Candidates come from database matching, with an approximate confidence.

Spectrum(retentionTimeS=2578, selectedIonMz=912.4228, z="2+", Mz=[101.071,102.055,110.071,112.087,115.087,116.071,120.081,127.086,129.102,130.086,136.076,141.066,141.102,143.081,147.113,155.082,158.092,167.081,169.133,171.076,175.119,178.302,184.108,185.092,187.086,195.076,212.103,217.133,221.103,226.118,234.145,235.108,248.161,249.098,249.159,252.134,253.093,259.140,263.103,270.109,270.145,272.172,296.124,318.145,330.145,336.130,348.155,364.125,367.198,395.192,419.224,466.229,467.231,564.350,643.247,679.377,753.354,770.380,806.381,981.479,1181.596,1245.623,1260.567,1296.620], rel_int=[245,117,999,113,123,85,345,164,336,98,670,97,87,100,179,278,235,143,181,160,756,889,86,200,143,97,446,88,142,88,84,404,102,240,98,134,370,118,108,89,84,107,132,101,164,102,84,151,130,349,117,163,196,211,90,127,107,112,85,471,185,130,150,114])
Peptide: DFQHDTVPNPSYFTR
Confidence in the match: fairly confident
Elemental formula: C82H114N22O26; Calculated monoisotopic mass: 1822.8275 Da; Error: +2.0 ppm; Share of listed intensity explained: 41%; Backbone bonds with an ion: 6 of 14; Protein: Integrin alpha-2 domain-containing protein (O3P69_016477, A0AAW0TEJ4); Species: Scylla paramamosain; Order not shown by the fragments: D1-F2, Q3-H4, T6-V7, P8-N9, P10-T14
Annotation: 110.071: Imm-H; 175.119: y1; 136.076: Imm-Y; 981.479: y8; 235.108: a2; 120.081: Imm-F; 101.071: Imm-Q; 158.092: y1-NH3; 1181.596: y10; 330.145: internal PSY-H2O; 259.140: y2-NH3; 1296.620: y11; 112.087: Imm-R-NH3; 770.380: y6; 263.103: b2; 753.354: y6-NH3; 643.247: b5; 348.155: internal PSY
Probably co-isolated: YGPPFPTRNDDIYLR (2+), giving 318.145: b3; 564.350: y4; 679.377: y5; 1260.567: b11

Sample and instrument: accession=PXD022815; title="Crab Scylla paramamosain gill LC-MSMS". organism=Scylla paramamosain. Proteolysis was carried out with trypsin. Spectra were recorded on Orbitrap Fusion Lumos using HCD fragmentation.